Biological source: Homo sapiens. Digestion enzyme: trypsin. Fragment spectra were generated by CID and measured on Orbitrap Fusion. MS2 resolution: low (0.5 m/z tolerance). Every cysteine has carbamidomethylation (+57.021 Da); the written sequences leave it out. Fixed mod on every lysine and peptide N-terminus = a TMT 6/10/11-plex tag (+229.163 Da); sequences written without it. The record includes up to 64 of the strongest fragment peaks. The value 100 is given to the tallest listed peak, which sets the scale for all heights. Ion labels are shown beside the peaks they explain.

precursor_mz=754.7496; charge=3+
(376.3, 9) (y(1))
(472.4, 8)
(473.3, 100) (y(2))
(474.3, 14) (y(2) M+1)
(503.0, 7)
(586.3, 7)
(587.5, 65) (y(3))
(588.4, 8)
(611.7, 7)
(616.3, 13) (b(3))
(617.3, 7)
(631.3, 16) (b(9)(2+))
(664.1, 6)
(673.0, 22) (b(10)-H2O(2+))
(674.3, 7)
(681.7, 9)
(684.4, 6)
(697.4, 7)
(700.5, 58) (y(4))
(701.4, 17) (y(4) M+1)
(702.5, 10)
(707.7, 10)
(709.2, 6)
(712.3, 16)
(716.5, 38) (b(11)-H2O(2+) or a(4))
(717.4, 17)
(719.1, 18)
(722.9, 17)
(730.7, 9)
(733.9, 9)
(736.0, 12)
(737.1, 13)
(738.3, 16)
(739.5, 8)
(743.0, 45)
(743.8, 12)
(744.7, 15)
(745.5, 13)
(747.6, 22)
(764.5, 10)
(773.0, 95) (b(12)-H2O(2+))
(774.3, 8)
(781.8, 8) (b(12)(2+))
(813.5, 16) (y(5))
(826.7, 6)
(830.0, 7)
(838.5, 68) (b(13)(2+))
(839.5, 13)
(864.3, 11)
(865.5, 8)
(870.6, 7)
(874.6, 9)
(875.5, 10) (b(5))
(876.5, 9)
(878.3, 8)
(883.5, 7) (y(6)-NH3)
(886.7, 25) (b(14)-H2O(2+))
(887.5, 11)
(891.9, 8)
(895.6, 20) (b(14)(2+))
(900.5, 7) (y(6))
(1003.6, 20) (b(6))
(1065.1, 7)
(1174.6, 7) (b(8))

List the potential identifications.
- CIIQMQGNSTSIINPK | 99%

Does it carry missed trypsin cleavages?
No.